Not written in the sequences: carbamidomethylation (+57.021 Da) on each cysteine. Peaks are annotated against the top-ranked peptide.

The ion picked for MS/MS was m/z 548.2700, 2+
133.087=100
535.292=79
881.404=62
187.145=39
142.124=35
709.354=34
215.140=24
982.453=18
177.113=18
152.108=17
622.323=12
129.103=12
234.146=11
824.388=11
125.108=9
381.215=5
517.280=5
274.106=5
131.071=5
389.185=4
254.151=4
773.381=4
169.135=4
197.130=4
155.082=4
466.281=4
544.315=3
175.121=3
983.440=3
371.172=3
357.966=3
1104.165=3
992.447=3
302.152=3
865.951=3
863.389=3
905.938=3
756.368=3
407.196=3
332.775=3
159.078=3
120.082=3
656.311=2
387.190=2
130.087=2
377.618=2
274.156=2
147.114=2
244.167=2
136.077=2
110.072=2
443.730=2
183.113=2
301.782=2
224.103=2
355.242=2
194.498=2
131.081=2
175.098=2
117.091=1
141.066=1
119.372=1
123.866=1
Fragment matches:
- 535.29: y5+
- 881.40: y9+
- 187.15: a2+
- 709.35: y7+
- 215.14: b2+
- 982.45: y10+
- 622.32: y6+
- 129.10: y1-H2O+
- 234.15: y2+
- 824.39: y8+
- 381.22: y3+
- 517.28: y5-H2O+
- 274.11: internal TGD
- 389.19: internal SPGF
- 254.15: b3-H2O+
- 197.13: b2-H2O+
- 155.08: internal PG
- 302.15: internal PGF
- 863.39: y9-H2O+
- 159.08: internal TG
- 120.08: immonium F
- 387.19: b4+
- 130.09: y1-NH3+
- 147.11: y1+
- 244.17: a3+
- 131.08: internal TG-CO
- 141.07: internal TG-H2O
Candidates, best first:
#1 LTGDSSPGFSK, 99%
PTMs: none
Chemical formula: C47H74N12O18
Theoretical neutral mass: 1094.5244 Da
Error: +1.0 ppm
Explained intensity: 58%
Species: Homo sapiens

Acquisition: The sample comes from Homo sapiens. Fragmentation method: HCD.